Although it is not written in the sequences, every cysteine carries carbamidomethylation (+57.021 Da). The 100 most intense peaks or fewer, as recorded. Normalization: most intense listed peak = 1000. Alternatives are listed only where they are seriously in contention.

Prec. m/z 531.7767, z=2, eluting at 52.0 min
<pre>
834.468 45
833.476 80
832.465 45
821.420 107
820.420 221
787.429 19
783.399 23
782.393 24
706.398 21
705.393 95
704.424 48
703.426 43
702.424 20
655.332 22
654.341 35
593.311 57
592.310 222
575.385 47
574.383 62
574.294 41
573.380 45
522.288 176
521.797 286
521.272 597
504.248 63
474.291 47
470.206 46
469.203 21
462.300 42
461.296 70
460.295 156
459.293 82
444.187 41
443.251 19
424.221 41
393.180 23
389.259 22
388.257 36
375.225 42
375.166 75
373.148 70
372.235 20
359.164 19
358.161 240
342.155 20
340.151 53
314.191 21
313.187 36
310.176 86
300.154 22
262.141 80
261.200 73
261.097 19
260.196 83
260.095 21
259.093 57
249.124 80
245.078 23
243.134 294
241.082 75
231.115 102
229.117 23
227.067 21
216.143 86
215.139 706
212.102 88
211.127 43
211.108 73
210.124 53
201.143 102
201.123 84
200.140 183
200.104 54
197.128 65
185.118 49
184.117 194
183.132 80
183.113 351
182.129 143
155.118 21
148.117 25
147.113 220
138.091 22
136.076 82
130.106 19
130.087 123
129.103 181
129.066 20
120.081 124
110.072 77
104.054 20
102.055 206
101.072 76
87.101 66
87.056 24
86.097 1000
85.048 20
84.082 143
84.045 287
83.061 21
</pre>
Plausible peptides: {"LEDLAPNYK": "99%"}
Modifications: none
Elemental formula: C48H75N11O16
Calculated mass: 1061.5393 Da
Precursor error: -0.4 ppm
Explained intensity: 57%
Bonds covered: 7 of 8
Precursor neutral mass: 1061.539 Da
Peak labels: imm(E-H2O) (84.045); imm(K-NH3) (84.082); imm(E-H2O) M+1 (85.048); imm(L/I) (86.097); imm(N) (87.056); imm(L/I) M+1 (87.101); imm(E) (102.055); y1-H2O+ (129.103); y1-NH3+ (130.087); y1-H2O+ M+1 (130.106); imm(Y) (136.076); y1+ (147.113); y1+ M+1 (148.117); DL-CO internal (201.123); PN internal (212.102); a2+ (215.139); a2+ M+1 (216.143); ED-H2O internal (227.067); DL internal (229.117); b2+ (243.134); ED internal (245.078); DLA internal (300.154); y2+ (310.176); b3-H2O+ (340.151); b3+ (358.161); b3+ M+1 (359.164); PNY internal (375.166); y3+ (424.221); y4-NH3+ (504.248); y4+ (521.272); y5+ (592.310); y5+ M+1 (593.311); y6+ (705.393); y6+ M+1 (706.398); y7+ (820.420); y7+ M+1 (821.420)

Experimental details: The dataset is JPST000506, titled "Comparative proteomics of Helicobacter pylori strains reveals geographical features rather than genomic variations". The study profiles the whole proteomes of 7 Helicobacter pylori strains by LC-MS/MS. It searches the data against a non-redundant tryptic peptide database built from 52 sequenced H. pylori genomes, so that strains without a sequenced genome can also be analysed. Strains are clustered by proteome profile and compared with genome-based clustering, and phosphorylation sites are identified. Sample details: organism: Helicobacter pylori. enzyme=trypsin.